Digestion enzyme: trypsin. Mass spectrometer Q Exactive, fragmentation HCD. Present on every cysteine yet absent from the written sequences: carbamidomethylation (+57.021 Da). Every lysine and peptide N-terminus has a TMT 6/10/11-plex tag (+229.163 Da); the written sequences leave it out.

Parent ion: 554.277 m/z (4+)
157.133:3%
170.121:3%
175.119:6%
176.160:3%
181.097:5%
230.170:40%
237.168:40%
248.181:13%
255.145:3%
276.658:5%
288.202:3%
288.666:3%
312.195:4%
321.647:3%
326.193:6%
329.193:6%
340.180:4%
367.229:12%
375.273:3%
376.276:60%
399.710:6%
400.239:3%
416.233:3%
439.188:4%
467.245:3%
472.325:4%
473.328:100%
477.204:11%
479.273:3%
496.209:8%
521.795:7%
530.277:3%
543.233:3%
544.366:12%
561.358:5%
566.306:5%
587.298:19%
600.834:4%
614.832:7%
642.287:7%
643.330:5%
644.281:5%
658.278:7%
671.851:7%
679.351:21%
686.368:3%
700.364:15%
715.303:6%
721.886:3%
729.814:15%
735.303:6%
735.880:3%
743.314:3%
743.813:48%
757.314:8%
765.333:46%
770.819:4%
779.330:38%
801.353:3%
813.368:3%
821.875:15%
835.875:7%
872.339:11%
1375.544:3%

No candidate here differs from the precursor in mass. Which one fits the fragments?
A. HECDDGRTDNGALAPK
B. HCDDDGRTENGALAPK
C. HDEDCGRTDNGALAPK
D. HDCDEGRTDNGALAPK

Answer: B
b and y ions matched in the spectrum: 13 for A, 18 for B, 13 for C and 16 for D.

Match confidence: highly likely
Assignments:
- tag ion, 230.170
- y2²⁺, 237.168
- b3²⁺, 321.647
- b1, 367.229
- y1, 376.276
- b9³⁺, 439.188
- y2, 473.328
- b10³⁺, 477.204
- b11³⁺, 496.209
- b7²⁺, 543.233
- y3, 544.366
- b3, 642.287
- b9²⁺, 658.278
- b10²⁺, 715.303
- b11-NH3²⁺, 735.303
- b11²⁺, 743.813
- b4, 757.314
- b12-NH3²⁺, 770.819
- b12²⁺, 779.330
- b13²⁺, 835.875
- b5, 872.339